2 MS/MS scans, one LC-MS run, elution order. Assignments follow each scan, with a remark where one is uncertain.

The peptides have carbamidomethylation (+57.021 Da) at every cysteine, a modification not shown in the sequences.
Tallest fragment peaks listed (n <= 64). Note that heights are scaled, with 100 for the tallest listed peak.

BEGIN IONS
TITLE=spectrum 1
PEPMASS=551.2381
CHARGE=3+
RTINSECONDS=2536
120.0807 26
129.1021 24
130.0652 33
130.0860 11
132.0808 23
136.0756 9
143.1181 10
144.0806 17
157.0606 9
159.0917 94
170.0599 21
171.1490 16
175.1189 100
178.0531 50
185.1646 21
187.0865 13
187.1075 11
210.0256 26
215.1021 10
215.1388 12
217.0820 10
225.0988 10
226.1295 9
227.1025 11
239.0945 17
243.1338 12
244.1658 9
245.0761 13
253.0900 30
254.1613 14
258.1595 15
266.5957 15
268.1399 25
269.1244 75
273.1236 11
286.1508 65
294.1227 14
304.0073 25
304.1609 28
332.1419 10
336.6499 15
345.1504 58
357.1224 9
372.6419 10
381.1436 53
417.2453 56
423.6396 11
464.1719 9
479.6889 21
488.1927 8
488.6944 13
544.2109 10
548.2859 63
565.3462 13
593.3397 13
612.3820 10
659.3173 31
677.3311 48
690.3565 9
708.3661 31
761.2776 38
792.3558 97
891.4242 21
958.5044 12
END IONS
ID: ERPPLDVDEMLER, carrying an iron(III) ion in place of three protons (+52.911 Da) at an undetermined site
Reliability: 90%
Protein: NACHT, LRR and PYD domains-containing protein 2 (NLRP2, Q9NX02)
Neutral mass: 1650.692 Da
Fragment annotation:
175.1189: y1+
304.1609: y2+
417.2453: y3+
548.2859: y4+
677.3311: y5+
792.3558: y6+
891.4242: y7+
286.1508: b2+
593.3397: b5+
761.2776: b6+
381.1436: b6++
488.1927: b8++
659.3173: y5-H2O+
268.1399: b2-H2O+
269.1244: b2-NH3+
258.1595: a2+
565.3462: a5+
187.1075: int. VD-CO
215.1021: int. VD
215.1388: int. LE-CO
217.0820: int. DE-CO
243.1338: int. LE
245.0761: int. DE
254.1613: int. RP

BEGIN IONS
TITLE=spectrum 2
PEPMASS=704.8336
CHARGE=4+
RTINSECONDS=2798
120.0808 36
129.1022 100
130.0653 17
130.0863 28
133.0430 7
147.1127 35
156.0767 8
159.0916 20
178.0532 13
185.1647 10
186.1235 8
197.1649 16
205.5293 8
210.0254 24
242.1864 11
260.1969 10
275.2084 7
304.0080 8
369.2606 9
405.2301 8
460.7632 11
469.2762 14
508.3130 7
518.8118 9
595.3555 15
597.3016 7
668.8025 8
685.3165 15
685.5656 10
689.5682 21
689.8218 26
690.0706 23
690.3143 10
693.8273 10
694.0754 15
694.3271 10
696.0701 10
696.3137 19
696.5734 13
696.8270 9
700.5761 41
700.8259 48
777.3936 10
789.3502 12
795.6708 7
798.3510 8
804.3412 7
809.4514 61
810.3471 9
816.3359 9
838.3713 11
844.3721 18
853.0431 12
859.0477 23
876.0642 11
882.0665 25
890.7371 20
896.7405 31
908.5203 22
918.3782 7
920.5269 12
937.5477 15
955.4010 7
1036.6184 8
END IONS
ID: LVRPEVDVMCTAFHDNEETFLKK with a calcium ion in place of two protons (+37.947 Da); the site is not settled
Reliability: 40%
Other contenders: other [60%]
Neutral mass: 2815.305 Da
Fragment annotation:
147.1127: y1+
275.2084: y2+
369.2606: b3+
595.3555: b5+
809.4514: b7+
405.2301: b7++
908.5203: b8+
810.3471: b20+++
890.7371: b22+++
129.1022: y1-H2O+
130.0863: y1-NH3+
185.1647: a2+
700.5761: prec-NH3++++
120.0808: immonium F
133.0430: immonium C(cam)
700.8259: prec-NH3++++ 13C

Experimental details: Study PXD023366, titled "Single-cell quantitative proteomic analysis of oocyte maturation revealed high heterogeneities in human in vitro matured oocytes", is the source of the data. The material is from Homo sapiens. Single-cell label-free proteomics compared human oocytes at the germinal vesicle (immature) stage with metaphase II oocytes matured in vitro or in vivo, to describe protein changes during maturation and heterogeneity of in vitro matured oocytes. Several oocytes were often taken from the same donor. Proteins were digested with trypsin. Mass spectrometer Q Exactive HF, fragmentation HCD.